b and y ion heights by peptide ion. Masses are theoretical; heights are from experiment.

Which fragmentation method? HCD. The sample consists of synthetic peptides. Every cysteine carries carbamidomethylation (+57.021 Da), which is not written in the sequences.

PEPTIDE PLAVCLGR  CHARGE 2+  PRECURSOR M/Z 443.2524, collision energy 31
m/z 175.119 intensité 266 y1
m/z 211.144 intensité 299 b2
m/z 232.140 intensité 42 y2
m/z 253.131 intensité 4 y4^2+
m/z 282.181 intensité 205 b3
m/z 302.665 intensité 22 y5^2+
m/z 345.224 intensité 35 y3
m/z 381.250 intensité 26 b4
m/z 505.255 intensité 205 y4
m/z 604.324 intensité 237 y5
m/z 654.364 intensité 1 b6
m/z 675.361 intensité 999 y6
m/z 788.445 intensité 401 y7

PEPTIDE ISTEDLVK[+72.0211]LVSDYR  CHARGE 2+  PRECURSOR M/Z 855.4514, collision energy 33
m/z 175.119 intensité 999 y1
m/z 201.123 intensité 230 b2
m/z 302.171 intensité 125 b3
m/z 338.182 intensité 224 y2
m/z 453.209 intensité 211 y3
m/z 540.241 intensité 216 y4
m/z 639.310 intensité 196 y5
m/z 752.394 intensité 83 y6
m/z 952.510 intensité 694 y7
m/z 958.509 intensité 73 b8
m/z 1051.578 intensité 187 y8

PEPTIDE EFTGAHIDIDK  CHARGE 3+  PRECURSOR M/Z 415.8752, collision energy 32
m/z 147.113 intensité 675 y1
m/z 262.140 intensité 334 y2
m/z 277.118 intensité 61 b2
m/z 302.171 intensité 58 y5^2+
m/z 322.145 intensité 3 b6^2+
m/z 370.701 intensité 570 y6^2+
m/z 375.224 intensité 308 y3
m/z 378.166 intensité 4 b3
m/z 378.687 intensité 20 b7^2+
m/z 406.219 intensité 235 y7^2+
m/z 434.730 intensité 999 y8^2+
m/z 485.254 intensité 634 y9^2+
m/z 490.251 intensité 345 y4
m/z 492.743 intensité 13 b9^2+
m/z 506.225 intensité 3 b5
m/z 603.335 intensité 520 y5
m/z 643.283 intensité 7 b6
m/z 740.394 intensité 129 y6
m/z 811.431 intensité 15 y7
m/z 868.452 intensité 52 y8
m/z 969.500 intensité 11 y9